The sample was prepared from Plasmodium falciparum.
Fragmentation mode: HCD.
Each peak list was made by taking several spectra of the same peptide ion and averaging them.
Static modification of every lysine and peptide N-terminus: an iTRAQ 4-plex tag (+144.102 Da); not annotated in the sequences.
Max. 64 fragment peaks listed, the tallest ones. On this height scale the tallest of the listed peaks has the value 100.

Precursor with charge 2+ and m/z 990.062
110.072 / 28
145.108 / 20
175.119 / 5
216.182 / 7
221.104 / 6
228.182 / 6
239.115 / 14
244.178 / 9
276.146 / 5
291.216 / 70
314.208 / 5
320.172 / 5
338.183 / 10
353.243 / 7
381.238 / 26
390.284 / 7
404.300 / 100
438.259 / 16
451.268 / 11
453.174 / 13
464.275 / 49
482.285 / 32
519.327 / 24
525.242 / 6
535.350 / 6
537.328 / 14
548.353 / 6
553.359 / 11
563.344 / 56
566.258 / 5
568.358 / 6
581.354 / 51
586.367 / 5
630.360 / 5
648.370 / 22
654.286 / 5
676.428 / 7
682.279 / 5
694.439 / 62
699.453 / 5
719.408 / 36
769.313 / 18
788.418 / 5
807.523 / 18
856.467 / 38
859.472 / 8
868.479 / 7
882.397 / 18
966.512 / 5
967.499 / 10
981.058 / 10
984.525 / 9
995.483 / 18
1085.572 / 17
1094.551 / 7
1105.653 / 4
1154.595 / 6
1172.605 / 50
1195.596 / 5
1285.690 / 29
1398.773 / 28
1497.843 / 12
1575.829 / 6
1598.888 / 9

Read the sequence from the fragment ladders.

The precursor at m/z 990.062, charge 2+, has a neutral mass of 1978.109 Da.

y ladder from the C-terminus, baseline water + proton = 19.018:
y1 291.216: +272.198 = K(+144.10)
y2 404.300: +113.084 = L/I
y3 519.327: +115.027 = D
y4 648.370: +129.043 = E
y5 719.408: +71.038 = A
y6 856.467: +137.059 = H
y7 984.525: +128.058 = Q
y8 1085.572: +101.047 = T
y9 1172.605: +87.033 = S
y10 1285.690: +113.085 = L/I
y11 1398.773: +113.083 = L/I
y12 1497.843: +99.070 = V
y13 1598.888: +101.045 = T
Spacing between the final y ion and MH+: 380.23 = a gap, perhaps H + V, after taking off the terminal +144.10

b ions read from the N-terminal end; the starting point is a proton (1.007):
b1 244.178: +243.171 = V with the terminal +144.10
b2 381.238: +137.060 = H
b3 482.285: +101.047 = T
b4 581.354: +99.069 = V
b5 694.439: +113.085 = L/I
b6 807.523: +113.084 = L/I
b 1575.829: +768.306 = an unassigned stretch
From the last b ion to the whole peptide (MH+ - H2O): 385.28 = a gap, perhaps K(+144.10) + L/I

Matched peptide: VHTVLISTQHAEDIK. Calculated mass: 1978.109 Da. The mass differences alone cannot distinguish L from I.

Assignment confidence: 0.99
What each peak is:
y1 +K	291.216
y2 +I	404.300
y3 +D	519.327
y4 +E	648.370
y5 +A	719.408
y6 +H	856.467
y7 +Q	984.525
y8 +T	1085.572
y9 +S	1172.605
y10 +I	1285.690
y11 +L	1398.773
y12 +V	1497.843
y13 +T	1598.888
y14++ +H	868.479
b1 +V	244.178
b2 +H	381.238
b3 +T	482.285
b4 +V	581.354
b5 +L	694.439
b6 +I	807.523
b13	1575.829
b13++	788.418
y4-H2O	630.360
y7-H2O	966.512
y7-NH3	967.499
y9-H2O	1154.595
y14-H2O++	859.472
b3-H2O	464.275
b4-H2O	563.344
b5-H2O	676.428
b9-H2O	1105.653
a1	216.182
a2	353.243
a4	553.359
p-H2O++	981.058
HT-H2O internal	221.104
HT internal	239.115
TVL internal	314.208
HTV-H2O internal	320.172
HTV internal	338.183
HTVL internal	451.268
HAED internal	453.174
immonium H	110.072
intact tag	145.108